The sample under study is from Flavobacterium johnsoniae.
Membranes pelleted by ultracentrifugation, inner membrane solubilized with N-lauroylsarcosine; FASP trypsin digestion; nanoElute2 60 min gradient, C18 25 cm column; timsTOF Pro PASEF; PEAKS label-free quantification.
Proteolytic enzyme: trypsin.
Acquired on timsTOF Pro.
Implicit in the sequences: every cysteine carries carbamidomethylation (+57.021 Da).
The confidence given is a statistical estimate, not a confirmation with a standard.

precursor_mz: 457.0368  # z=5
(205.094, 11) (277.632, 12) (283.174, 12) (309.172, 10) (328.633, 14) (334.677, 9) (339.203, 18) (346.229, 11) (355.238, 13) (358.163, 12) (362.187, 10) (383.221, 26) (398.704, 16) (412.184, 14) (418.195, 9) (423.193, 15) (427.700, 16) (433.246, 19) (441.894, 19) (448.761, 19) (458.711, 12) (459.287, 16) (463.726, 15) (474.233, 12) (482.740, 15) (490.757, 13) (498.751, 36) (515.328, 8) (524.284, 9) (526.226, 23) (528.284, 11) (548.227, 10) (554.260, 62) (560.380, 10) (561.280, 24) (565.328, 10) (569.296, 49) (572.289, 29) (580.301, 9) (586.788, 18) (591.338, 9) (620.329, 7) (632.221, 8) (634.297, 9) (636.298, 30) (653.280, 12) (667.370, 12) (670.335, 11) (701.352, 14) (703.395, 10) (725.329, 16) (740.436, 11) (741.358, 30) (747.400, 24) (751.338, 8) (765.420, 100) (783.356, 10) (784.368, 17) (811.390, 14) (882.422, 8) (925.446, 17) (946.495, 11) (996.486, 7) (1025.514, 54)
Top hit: AAHHHIEEVFTPFPVHGLDK
Certainty: fairly high, 90%
Mods: none
Matched intensity: 30%
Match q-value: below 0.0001
Residues whose order the peaks leave open: A1-H5, I6-E7, V9-F13, P14-V15, H16-K20
Peak assignments: 277.632: b5²⁺, 358.163: internal EEV, 383.221: y7²⁺, 398.704: b7²⁺, 412.184: internal HHH, 554.260: b5, 569.296: y5, 620.329: y11-H2O²⁺, 747.400: y7-H2O, 765.420: y7, 925.446: b8